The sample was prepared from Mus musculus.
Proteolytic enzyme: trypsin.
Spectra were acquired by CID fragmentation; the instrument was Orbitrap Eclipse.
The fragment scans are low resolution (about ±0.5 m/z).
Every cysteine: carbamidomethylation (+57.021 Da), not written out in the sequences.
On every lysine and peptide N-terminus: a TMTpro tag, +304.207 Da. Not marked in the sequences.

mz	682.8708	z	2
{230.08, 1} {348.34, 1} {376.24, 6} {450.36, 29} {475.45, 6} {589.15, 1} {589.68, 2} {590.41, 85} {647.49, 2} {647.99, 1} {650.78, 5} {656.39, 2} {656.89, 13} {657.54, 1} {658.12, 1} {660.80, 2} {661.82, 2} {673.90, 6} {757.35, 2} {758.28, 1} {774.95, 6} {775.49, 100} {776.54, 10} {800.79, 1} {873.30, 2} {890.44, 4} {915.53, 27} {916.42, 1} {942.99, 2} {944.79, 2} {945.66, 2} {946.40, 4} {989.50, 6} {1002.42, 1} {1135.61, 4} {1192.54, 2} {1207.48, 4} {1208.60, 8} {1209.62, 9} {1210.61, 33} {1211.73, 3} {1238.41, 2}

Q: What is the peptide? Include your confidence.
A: AVDPLDSTSR
Estimated probability: 0.99

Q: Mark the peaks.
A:
m/z 450.36: y4+
m/z 775.49: y7+
m/z 890.44: y8+
m/z 989.50: y9+
m/z 376.24: b1+
m/z 475.45: b2+
m/z 590.41: b3+
m/z 915.53: b6+
m/z 673.90: prec-H2O++
m/z 776.54: y7+ isotope
m/z 916.42: b6+ isotope

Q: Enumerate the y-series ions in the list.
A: y4, y7, y8 and y9.

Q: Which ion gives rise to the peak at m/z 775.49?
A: That peak, m/z 775.49, is y7+: the last 7 residues (PLDSTSR), charge 1+.